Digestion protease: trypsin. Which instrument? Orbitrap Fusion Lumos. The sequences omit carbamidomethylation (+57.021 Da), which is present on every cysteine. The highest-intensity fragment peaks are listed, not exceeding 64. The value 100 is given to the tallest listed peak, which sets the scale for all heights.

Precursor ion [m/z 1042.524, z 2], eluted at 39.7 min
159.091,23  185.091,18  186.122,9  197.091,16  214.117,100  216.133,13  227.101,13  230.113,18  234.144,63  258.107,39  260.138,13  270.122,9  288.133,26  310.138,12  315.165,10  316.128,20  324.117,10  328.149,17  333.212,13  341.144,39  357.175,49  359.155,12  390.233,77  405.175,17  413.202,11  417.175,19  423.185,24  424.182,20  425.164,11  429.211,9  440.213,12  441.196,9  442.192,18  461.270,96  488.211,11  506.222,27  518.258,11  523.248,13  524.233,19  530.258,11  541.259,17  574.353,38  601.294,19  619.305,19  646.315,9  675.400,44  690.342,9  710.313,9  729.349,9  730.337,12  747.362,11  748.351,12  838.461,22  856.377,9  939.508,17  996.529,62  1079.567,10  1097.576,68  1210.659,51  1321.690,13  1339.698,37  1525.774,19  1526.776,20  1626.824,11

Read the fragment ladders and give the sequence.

At charge 2+, a precursor m/z of 1042.524 gives a neutral mass of 2083.033 Da.

y ladder, starting at 19.018 for water plus a proton, read from the C-terminus:
y2 234.144: +215.126 = a gap (could be K + S, in either order)
y3 333.212: +99.068 = V
y4 390.233: +57.021 = G
y5 461.270: +71.037 = A
y6 574.353: +113.083 = L/I
y7 675.400: +101.047 = T
y8 838.461: +163.061 = Y
y9 939.508: +101.047 = T
y10 996.529: +57.021 = G
y11 1097.576: +101.047 = T
y12 1210.659: +113.083 = L/I
y13 1339.698: +129.039 = E
y14 1525.774: +186.076 = W
y15 1626.824: +101.050 = T
The whole peptide (MH+) lies 457.22 above the last y ion, matching a gap that this step does not resolve

Here is the b series, read from the N-terminus and starting from a proton (1.007):
b2 214.117: +213.110 = a gap (could be G + R, or N + V, in either order)
b3 357.175: +143.058 = E(+14.02)

Joining the ladders at b 357.175 and y 1626.824: 101.05 = T

Reading, N- to C-terminus: <213.110>E(+14.02)TTWELTGTYTLAGV<215.126> (unresolved stretches are given as masses). Leu and Ile weigh the same, so both are written L.

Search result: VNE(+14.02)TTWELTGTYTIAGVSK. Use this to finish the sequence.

VN accounts for the 213.110 gap (calc. 213.111).
SK accounts for the 215.126 gap (calc. 215.127).
Peptide mass: 2083.047 Da (calculated).

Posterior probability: 90%
Annotated peaks: 214.117 b2; 461.270 y5; 390.233 y4; 1097.576 y11; 234.144 y2; 996.529 y10; 1210.659 y12; 357.175 b3; 675.400 y7; 258.107 internal-NE(+14.02); 341.144 internal-NE(+14.02)T-H2O; 574.353 y6; 1339.698 y13; 288.133 internal-TW; 423.185 internal-TGTY; 159.091 imm W; 838.461 y8; 1526.776 y14 M+1; 316.128 internal-WE; 417.175 internal-TWE; 1525.774 y14; 230.113 internal-NE(+14.02)-CO; 541.259 b5-H2O; 939.508 y9; 197.091 b2-NH3; 216.133 y2-H2O; 333.212 y3; 260.138 internal-TW-CO; 1321.690 y13-H2O; 359.155 internal-NE(+14.02)T; 440.213 b4-H2O; 530.258 internal-TWEL; 1626.824 y15; 315.165 internal-AGVS; 1079.567 y11-H2O; 429.211 internal-WEL; 856.377 b7-H2O; 270.122 internal-TW-H2O; 186.122 a2; 441.196 b4-NH3